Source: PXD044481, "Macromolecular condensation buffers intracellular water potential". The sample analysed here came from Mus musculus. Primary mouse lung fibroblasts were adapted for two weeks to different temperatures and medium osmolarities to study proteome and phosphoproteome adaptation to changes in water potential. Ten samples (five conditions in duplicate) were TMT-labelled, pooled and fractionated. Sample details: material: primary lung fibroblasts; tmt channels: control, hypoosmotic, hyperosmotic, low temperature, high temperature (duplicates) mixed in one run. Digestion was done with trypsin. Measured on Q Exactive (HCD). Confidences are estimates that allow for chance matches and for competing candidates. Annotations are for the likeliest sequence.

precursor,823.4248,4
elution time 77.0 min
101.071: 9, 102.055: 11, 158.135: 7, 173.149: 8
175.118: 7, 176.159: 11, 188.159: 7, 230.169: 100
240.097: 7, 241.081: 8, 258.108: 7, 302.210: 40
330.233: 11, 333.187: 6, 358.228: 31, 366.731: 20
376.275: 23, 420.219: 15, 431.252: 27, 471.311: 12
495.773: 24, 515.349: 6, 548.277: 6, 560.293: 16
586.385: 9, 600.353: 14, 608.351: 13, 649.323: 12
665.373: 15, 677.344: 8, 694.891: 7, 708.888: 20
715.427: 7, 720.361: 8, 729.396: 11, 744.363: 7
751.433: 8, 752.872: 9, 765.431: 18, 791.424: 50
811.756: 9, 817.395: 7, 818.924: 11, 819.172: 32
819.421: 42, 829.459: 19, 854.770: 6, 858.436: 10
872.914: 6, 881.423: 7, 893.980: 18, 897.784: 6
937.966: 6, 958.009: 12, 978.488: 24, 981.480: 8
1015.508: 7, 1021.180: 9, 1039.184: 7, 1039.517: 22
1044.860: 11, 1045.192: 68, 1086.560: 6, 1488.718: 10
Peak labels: {"376.275": "y1 +K[+229.1629]", "302.210": "y3 2+ +AR", "366.731": "y4 2+ +E", "431.252": "y5 2+ +E", "495.773": "y6 2+ +E", "560.293": "y7 2+ +E", "752.872": "y10 2+ +QQE", "817.395": "y11 2+ +E", "881.423": "y12 2+ +Q", "937.966": "y13 2+ +L", "981.480": "y14 2+ +S", "811.756": "y16 3+ +K[+229.1629]N", "854.770": "y17 3+ +E", "897.784": "y18 3+ +E", "978.488": "y20 3+ +LE", "358.228": "b1 +[+229.1629]-Q", "471.311": "b2 +L", "600.353": "b3 +E", "729.396": "b4 +E", "858.436": "b5 +E", "608.351": "b6 2+ +K[+229.1629]", "665.373": "b7 2+ +N", "708.888": "b8 2+ +S", "765.431": "b9 2+ +L", "829.459": "b10 2+ +Q", "893.980": "b11 2+ +E", "958.009": "b12 2+ +Q", "1086.560": "b14 2+ +QE", "515.349": "y2-NH3", "586.385": "y3-NH3", "715.427": "y4-NH3", "744.363": "y10-NH3 2+", "872.914": "y12-NH3 2+", "330.233": "a1", "818.924": "prec-H2O 4+", "819.172": "prec-NH3 4+", "240.097": "internal QE-H2O", "258.108": "internal QE", "101.071": "immonium Q", "102.055": "immonium E", "230.169": "whole tag", "819.421": "prec-NH3 4+ M+1"}
Peptide: [+229.1629]-QLEEEK[+229.1629]NSLQEQQEEEEEARK[+229.1629]
How sure: 99%
Mods: a TMT 6/10/11-plex tag on the N-terminus, a TMT 6/10/11-plex tag on K6 and a TMT 6/10/11-plex tag on K21 | Chemical formula: C129[13C]12H231N34[15N]3O52 | Calculated mass: 3289.6882 Da | Mass error: -5.5 ppm | Explained intensity: 70% | Backbone bonds with an ion: 18 of 20 | Source protein: Myosin-10 (Myh10, Q61879) | Protein positions: 1340-1360 | Organism: Mus musculus | Order not fixed by the main ion series: Q13-E14, A19-R20